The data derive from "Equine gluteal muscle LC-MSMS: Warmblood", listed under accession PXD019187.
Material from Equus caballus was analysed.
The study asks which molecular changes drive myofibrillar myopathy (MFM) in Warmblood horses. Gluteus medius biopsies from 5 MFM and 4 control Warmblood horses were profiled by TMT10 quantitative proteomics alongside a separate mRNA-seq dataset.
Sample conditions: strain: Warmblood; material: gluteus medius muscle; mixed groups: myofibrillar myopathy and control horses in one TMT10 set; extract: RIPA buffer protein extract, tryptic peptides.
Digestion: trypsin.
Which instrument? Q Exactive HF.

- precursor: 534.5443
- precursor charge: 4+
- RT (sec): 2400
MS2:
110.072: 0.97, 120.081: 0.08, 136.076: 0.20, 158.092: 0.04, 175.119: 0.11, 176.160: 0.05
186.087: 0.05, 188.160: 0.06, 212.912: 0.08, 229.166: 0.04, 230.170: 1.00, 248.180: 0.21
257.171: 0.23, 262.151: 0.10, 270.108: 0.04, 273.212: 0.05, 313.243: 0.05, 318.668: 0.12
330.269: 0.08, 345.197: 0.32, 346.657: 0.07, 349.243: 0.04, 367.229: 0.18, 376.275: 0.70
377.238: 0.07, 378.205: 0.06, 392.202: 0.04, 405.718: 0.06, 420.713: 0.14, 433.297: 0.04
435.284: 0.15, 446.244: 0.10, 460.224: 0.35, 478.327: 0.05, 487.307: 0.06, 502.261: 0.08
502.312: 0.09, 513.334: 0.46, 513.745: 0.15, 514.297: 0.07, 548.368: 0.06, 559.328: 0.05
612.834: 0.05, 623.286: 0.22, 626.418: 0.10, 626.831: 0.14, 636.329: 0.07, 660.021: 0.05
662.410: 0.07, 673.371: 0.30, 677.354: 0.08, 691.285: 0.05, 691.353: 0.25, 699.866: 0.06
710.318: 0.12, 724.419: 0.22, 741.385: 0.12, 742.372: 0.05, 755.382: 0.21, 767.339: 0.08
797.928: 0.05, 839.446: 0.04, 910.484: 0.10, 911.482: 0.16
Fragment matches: {"y1": 376.275, "y2": 513.334, "y2++": 257.171, "y3": 626.418, "y10+++": 559.328, "b1": 345.197, "b2": 460.224, "b3": 623.286, "b4": 710.318, "b5": 767.339, "b7++": 626.831, "b8++": 691.353, "b9++": 755.382, "int(GQ-CO)": 158.092, "int(GQ)": 186.087, "int(K(+229.16)E)": 487.307, "immonium H": 110.072, "immonium Y": 136.076, "cleaved tag": 230.170}
Interpretation: (+229.16)-DDYSGQK(+229.16)EQLHK(+229.16)
Match confidence: high, 99%
Molecular formula: C85[13C]12H154N21[15N]3O29 | Error: -6.8 ppm | Share of listed intensity explained: 58% | Bond coverage: 10 of 11 | Source protein: Glutathione S-transferase omega (GSTO1, A0A5F5PNA8) | Location: 172-183 | Taxon: Equus caballus | Precursor neutral mass: 2134.148 Da | Order taken from the database: Q6-K7